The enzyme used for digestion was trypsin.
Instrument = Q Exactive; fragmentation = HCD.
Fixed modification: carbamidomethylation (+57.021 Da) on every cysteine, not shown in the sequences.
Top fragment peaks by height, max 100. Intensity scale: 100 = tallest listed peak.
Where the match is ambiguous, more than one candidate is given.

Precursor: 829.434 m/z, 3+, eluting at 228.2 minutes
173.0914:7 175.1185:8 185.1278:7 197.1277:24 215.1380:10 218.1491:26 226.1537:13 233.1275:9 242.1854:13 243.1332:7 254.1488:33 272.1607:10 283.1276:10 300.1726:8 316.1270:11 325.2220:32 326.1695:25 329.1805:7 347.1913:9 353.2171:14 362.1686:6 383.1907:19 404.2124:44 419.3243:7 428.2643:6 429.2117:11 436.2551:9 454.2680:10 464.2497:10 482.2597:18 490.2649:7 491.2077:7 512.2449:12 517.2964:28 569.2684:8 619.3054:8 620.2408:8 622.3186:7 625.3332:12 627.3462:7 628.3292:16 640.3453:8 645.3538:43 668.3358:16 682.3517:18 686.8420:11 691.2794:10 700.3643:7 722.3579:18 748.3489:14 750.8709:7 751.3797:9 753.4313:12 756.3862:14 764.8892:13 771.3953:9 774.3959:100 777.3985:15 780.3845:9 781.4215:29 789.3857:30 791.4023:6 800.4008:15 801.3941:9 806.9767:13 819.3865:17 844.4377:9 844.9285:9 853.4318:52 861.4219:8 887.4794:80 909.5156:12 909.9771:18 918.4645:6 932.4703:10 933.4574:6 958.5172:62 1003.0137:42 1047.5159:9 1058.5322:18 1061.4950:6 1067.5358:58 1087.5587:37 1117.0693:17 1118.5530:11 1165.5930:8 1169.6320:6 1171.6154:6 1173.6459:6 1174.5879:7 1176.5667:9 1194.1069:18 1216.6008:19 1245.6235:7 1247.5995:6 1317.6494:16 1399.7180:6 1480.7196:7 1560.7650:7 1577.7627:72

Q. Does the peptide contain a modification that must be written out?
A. The answer is no.

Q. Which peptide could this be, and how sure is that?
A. VGPVEWLKPYTEEALEQLGEAK
Confidence in the match: 0.99

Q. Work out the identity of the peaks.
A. internal AL 185.1278, internal PV 197.1277, internal LE-28 215.1380, y2 218.1491, a3 226.1537, internal LK 242.1854, internal LE 243.1332, b3 254.1488, internal EW 316.1270, a4 325.2220, internal PVE 326.1695, y3-18 329.1805, y3 347.1913, b4 353.2171, internal PYT 362.1686, internal GPVE 383.1907, y4 404.2124, internal WLK 428.2643, internal EWL 429.2117, a5 454.2680, b5-18 464.2497, b5 482.2597, internal KPYT 490.2649, internal PVEW 512.2449, y5 517.2964, internal PVEWL 625.3332, y6-18 627.3462, y6-17 628.3292, a6 640.3453, y6 645.3538, b6 668.3358, b12^2+ 700.3643, a7 753.4313, y7-18 756.3862, b13^2+ 764.8892, y7 774.3959, y20^3+ 777.3985, y14-18^2+ 780.3845, b7 781.4215, y14^2+ 789.3857, b14-18^2+ 791.4023, b14^2+ 800.4008, y15^2+ 853.4318, y8 887.4794, b8 909.5156, y16^2+ 909.9771, y9 958.5172, y17^2+ 1003.0137, y18-18^2+ 1058.5322, y18^2+ 1067.5358, y10 1087.5587, y19^2+ 1117.0693, y20^2+ 1165.5930, b10 1169.6320, y21^2+ 1194.1069, y11 1216.6008, y12 1317.6494, b12 1399.7180, y13 1480.7196, y14 1577.7627